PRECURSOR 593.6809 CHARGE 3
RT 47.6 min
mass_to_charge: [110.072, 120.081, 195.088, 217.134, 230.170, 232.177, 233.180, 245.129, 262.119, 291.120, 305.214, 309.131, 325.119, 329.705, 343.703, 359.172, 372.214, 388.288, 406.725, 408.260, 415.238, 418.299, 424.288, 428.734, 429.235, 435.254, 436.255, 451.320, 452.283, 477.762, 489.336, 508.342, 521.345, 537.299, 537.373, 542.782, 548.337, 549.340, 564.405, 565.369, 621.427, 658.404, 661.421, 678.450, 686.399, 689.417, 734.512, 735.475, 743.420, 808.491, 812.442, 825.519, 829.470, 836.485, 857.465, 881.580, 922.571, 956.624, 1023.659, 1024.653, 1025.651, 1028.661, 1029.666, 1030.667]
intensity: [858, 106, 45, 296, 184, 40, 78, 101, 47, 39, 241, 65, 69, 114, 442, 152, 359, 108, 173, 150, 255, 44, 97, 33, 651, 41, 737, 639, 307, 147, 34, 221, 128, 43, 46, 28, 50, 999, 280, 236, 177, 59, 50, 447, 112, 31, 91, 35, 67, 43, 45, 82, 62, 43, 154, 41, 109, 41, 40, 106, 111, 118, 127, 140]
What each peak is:
ion	m/z
y1 +K[+304.2071]	451.320
y2 +L	564.405
y3 +N	678.450
y4 +F	825.519
y5 +P	922.571
b1 +[+304.2071]-M	436.255
b2 +I	549.340
b3 +H	686.399
b3 2+	343.703
b4 +G	743.420
b4 2+	372.214
b5 +N	857.465
b5 2+	429.235
b6 2+ +P	477.762
y3-NH3	661.421
y4-NH3	808.491
b7-NH3 2+	542.782
a1	408.260
a2	521.345
a3	658.404
a5	829.470
int HG	195.088
int PF-CO	217.134
int PF	245.129
int FN	262.119
int HGN	309.131
int NPF	359.172
immonium H	110.072
immonium F	120.081
tag ion	305.214
Proposed sequence: [+304.2071]-MIHGNPFNLK[+304.2071] - 0.99
Elemental formula: C69[13C]14H133N17[15N]4O19S | Theoretical neutral mass: 1778.0158 Da | Share of listed intensity explained: 70% | Backbone bonds with an ion: 9 of 9 | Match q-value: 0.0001 | Protein's organism: Mus musculus | Order not fixed by the main ion series: none

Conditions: The sample comes from Mus musculus. Sample details: run type: fraction series; material: liver; fraction: 15. Peptides were produced with trypsin as the protease. Measured on Orbitrap Exploris 480 (HCD).